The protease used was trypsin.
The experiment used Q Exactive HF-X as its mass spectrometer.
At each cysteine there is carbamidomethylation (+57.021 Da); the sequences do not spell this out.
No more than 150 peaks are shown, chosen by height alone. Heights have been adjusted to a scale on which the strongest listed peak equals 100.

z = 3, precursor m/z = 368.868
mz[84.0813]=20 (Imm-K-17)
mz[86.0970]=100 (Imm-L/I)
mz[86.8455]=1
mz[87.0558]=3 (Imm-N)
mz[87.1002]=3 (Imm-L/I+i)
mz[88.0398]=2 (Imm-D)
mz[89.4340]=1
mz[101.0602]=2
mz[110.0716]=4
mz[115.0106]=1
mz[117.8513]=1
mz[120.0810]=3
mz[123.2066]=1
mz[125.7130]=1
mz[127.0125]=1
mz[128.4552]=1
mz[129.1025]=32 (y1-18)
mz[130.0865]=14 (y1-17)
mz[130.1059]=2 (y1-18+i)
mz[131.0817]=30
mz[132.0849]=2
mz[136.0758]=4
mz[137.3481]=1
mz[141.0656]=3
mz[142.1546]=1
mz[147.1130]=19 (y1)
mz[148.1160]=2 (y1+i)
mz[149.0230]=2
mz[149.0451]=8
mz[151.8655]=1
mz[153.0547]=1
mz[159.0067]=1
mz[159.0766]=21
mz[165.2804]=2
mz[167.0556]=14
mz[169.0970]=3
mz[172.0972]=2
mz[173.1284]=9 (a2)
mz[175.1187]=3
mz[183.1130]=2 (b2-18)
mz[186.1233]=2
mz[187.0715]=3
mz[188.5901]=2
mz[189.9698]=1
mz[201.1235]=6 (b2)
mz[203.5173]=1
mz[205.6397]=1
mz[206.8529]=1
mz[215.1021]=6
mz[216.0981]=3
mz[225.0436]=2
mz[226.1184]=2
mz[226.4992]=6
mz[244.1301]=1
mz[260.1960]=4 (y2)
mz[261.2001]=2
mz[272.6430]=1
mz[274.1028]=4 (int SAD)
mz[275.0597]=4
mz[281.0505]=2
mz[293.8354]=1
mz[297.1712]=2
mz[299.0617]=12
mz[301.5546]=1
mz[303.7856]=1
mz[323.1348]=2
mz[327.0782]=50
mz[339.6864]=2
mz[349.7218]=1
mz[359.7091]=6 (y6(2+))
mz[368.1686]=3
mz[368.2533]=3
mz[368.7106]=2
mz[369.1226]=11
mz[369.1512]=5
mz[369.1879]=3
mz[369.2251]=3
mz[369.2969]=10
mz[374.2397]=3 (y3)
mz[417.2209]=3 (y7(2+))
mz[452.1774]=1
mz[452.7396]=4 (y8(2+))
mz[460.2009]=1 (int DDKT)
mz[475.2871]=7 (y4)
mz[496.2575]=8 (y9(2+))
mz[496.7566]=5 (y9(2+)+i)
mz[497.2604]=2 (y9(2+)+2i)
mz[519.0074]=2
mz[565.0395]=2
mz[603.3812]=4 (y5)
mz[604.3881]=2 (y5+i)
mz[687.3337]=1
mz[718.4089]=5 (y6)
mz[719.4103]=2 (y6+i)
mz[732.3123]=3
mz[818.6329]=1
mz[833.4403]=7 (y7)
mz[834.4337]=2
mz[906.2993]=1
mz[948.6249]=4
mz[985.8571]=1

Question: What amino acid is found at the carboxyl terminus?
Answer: K, that is, lysine.

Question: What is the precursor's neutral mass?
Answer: The neutral mass is 1103.582 Da, from (m/z − 1.00728) × 3.

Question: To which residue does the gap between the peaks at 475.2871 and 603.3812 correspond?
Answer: Observed difference: 128.0941. Matching residue: lysine (K). Residue mass: 128.0950.

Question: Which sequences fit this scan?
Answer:
  LSADDKTNIK (99%)

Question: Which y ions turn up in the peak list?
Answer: y1, y2, y3, y4, y5, y6, y7, y8 and y9.

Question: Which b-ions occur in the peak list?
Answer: b2.

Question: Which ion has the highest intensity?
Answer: You are looking at Imm-L/I at m/z 86.0970, which corresponds to the immonium ion of leucine or isoleucine.

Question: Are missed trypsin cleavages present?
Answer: 1, located after K6.